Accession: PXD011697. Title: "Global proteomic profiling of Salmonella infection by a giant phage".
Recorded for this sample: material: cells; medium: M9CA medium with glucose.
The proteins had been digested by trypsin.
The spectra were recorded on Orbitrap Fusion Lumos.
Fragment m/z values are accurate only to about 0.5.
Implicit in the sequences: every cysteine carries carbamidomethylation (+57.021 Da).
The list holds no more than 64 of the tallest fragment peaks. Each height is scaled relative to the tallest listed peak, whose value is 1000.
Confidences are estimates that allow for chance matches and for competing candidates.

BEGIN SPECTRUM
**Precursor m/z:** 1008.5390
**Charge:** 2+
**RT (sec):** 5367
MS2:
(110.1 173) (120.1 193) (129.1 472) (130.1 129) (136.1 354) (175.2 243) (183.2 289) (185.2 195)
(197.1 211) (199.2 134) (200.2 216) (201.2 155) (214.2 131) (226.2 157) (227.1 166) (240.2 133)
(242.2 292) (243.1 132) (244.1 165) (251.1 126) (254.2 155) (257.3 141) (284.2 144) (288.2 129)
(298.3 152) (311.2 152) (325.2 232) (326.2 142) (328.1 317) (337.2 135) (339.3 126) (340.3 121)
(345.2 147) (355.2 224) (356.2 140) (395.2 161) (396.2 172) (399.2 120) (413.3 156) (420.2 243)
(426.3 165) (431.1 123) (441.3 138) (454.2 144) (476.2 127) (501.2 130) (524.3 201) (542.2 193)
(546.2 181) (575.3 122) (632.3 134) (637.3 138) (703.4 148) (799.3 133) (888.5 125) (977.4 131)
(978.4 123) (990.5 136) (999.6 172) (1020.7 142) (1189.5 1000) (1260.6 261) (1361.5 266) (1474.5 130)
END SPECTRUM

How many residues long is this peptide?
19 residues long.

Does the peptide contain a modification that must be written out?
The answer is no.

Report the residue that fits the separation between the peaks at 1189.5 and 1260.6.
The gap amounts to 71.1; the matching residue is alanine (A) at residue mass 71.0.

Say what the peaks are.
175.2 -> y1 +R, 420.2 -> y4 +GGM, 632.3 -> y6 +LV, 1189.5 -> y11, 1260.6 -> y12 +A, 1361.5 -> y13 +T, 1474.5 -> y14 +L, 200.2 -> b2 +AQ, 328.1 -> b3 +Q, 441.3 -> b4 +L, 542.2 -> b5 +T, 288.2 -> y2-H2O, 345.2 -> y3-H2O, 501.2 -> y5-H2O, 183.2 -> b2-NH3, 311.2 -> b3-NH3, 524.3 -> b5-H2O, 637.3 -> b6-H2O, 413.3 -> a4, 999.6 -> parent-H2O++

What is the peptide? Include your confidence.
{"AQQLTLTAPEMTVLVGGMR": "firm, 99%"}

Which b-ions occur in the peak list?
b2, b3, b4 and b5.

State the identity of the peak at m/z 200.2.
That peak, m/z 200.2, is b2: the first 2 residues (AQ), charge 1+.

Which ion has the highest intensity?
At m/z 1189.5 the ion is y11, which denotes the last 11 residues (PEMTVLVGGMR), charge 1+.